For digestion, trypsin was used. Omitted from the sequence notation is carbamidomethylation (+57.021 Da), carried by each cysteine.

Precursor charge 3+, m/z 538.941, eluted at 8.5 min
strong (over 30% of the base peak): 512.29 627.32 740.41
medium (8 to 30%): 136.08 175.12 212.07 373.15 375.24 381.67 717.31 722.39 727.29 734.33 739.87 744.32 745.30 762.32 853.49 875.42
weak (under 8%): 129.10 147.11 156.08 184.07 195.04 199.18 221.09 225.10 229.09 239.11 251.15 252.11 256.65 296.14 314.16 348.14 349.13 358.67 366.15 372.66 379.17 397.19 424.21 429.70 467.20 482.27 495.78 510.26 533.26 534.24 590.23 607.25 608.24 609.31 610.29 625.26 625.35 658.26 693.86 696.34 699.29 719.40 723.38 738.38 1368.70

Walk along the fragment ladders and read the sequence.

Precursor neutral mass is 1613.801 Da (m/z 538.941, charge state 3+).

y ladder (C-terminus first), start = water + proton (19.018):
y1 175.12: +156.10 = R
y3 375.24: +200.12 = a gap that could be L/I + S, or T + V
y4 512.29: +137.05 = H
y5 627.32: +115.03 = a mass that would fit D
y6 740.41: +113.09 = L/I
y7 853.49: +113.08 = L/I
Difference between MH+ and the last y ion: 761.32 = unidentified residues

b ions in order from the N-terminus, measured from a proton (1.007):
b2 229.09: +228.08 = a gap that could be M + P, or N + N
b3 366.15: +137.06 = H
b4 467.20: +101.05 = T
b6 625.26: +158.06 = a gap that could be A + S, or G + T
b7 762.32: +137.06 = H
b8 875.42: +113.10 = L/I

Together the steps give [gap 228.08]HT[gap 158.06]HLL[gap 115.03]H[gap 200.12]R, with each open stretch written as its mass. Read L as L or I.

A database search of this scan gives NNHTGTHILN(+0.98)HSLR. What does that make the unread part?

- NN: calculated 228.086, observed 228.08
- GT: calculated 158.069, observed 158.06
- N(+0.98): calculated 115.027, observed 115.03
- SL: calculated 200.116, observed 200.12
Calculated mass 1613.802 Da; observed 1613.801 Da.

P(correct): 99%
Labelled peaks:
* 175.12 = y1
* 375.24 = y3
* 512.29 = y4
* 256.65 = y4^2
* 627.32 = y5
* 314.16 = y5^2
* 740.41 = y6
* 853.49 = y7
* 495.78 = y8^2
* 693.86 = y12^2
* 229.09 = b2
* 366.15 = b3
* 467.20 = b4
* 625.26 = b6
* 762.32 = b7
* 381.67 = b7^2
* 875.42 = b8
* 609.31 = y5-H2O
* 610.29 = y5-NH3
* 722.39 = y6-H2O
* 723.38 = y6-NH3
* 1368.70 = y12-H2O
* 212.07 = b2-NH3
* 348.14 = b3-H2O
* 349.13 = b3-NH3
* 225.10 = b4-H2O^2
* 607.25 = b6-H2O
* 608.24 = b6-NH3
* 744.32 = b7-H2O
* 745.30 = b7-NH3
* 372.66 = b7-H2O^2
* 373.15 = b7-NH3^2
* 429.70 = b8-NH3^2
* 734.33 = a7
* 533.26 = precursor-NH3^3
* 239.11 = int. HT
* 251.15 = int. HI
* 252.11 = int. NH
* 296.14 = int. HTG
* 397.19 = int. HTGT